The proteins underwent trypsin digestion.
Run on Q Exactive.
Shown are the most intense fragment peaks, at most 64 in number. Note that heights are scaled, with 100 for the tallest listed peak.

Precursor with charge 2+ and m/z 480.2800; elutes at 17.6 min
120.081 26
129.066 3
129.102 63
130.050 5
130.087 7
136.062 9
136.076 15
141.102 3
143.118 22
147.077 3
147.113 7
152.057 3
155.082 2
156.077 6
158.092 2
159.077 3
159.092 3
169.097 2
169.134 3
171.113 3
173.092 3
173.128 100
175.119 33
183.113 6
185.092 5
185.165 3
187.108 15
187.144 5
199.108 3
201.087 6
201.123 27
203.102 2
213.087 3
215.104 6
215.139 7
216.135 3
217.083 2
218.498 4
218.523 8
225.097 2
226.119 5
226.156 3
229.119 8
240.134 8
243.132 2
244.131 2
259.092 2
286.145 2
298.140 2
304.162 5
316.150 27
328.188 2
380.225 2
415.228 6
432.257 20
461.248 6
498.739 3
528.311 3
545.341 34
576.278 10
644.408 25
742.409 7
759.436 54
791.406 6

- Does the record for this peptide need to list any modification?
  None.

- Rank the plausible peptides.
  SLDVIKER 0.99

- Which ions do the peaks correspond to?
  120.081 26 ?
129.066 3 ?
129.102 63 ?
130.050 5 ?
130.087 7 ?
136.062 9 ?
136.076 15 ?
141.102 3 ?
143.118 22 ?
147.077 3 ?
147.113 7 ?
152.057 3 ?
155.082 2 ?
156.077 6 ?
158.092 2 y1-NH3
159.077 3 ?
159.092 3 ?
169.097 2 ?
169.134 3 ?
171.113 3 ?
173.092 3 ?
173.128 100 a2
175.119 33 y1
183.113 6 b2-H2O
185.092 5 ?
185.165 3 ?
187.108 15 internal DV-CO
187.144 5 ?
199.108 3 ?
201.087 6 ?
201.123 27 b2
203.102 2 ?
213.087 3 ?
215.104 6 internal DV
215.139 7 ?
216.135 3 ?
217.083 2 ?
218.498 4 ?
218.523 8 ?
225.097 2 ?
226.119 5 ?
226.156 3 ?
229.119 8 internal LD
240.134 8 ?
243.132 2 ?
244.131 2 ?
259.092 2 ?
286.145 2 ?
298.140 2 b3-H2O
304.162 5 y2
316.150 27 b3
328.188 2 internal LDV
380.225 2 y6++
415.228 6 y3-NH3
432.257 20 y3
461.248 6 ?
498.739 3 ?
528.311 3 ?
545.341 34 y4
576.278 10 ?
644.408 25 y5
742.409 7 y6-NH3
759.436 54 y6
791.406 6 ?

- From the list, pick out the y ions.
  y1, y2, y3, y4, y5 and y6.

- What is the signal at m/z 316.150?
  At m/z 316.150 the ion is b3, which denotes the first 3 residues (SLD), charge 1+.